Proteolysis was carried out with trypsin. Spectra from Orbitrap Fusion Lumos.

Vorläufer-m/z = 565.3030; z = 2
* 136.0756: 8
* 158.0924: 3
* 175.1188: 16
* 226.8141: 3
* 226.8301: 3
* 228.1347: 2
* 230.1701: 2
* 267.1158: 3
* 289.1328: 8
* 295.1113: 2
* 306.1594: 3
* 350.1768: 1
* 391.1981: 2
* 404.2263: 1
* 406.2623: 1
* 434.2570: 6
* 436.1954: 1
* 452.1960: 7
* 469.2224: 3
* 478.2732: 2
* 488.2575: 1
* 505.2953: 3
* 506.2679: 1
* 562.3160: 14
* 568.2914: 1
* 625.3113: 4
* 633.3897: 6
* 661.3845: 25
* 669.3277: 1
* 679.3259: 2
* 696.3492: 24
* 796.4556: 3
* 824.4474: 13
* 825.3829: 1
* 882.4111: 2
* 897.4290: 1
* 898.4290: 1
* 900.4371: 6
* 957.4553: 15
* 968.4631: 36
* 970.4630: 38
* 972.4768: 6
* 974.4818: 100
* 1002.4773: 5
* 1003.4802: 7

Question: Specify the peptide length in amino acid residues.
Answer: Its length is 7 residues.

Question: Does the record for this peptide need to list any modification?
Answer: Yes - a TMTpro tag on the N-terminus.

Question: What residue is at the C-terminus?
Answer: Arginine, symbol R.

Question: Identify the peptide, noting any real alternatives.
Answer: (+304.21)-EAGVYMR - 99%

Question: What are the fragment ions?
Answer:
- y1, 175.1188
- y2, 306.1594
- y3, 469.2224
- y4, 568.2914
- y5, 625.3113
- y6, 696.3492
- b1, 434.2570
- b2, 505.2953
- b3, 562.3160
- b4, 661.3845
- b5, 824.4474
- y1-NH3, 158.0924
- y2-NH3, 289.1328
- y3-NH3, 452.1960
- y6-NH3, 679.3259
- a1, 406.2623
- a4, 633.3897
- a5, 796.4556
- internal AGV, 228.1347
- internal AGVY, 391.1981
- immonium Y, 136.0756

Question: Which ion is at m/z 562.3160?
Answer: At m/z 562.3160 the ion is b3, which denotes the first 3 residues (EAG), charge 1+.

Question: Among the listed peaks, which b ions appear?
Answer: b1, b2, b3, b4 and b5.

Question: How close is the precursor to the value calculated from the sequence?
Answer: m/z calculated: 565.3034. Resulting error: -0.7 ppm.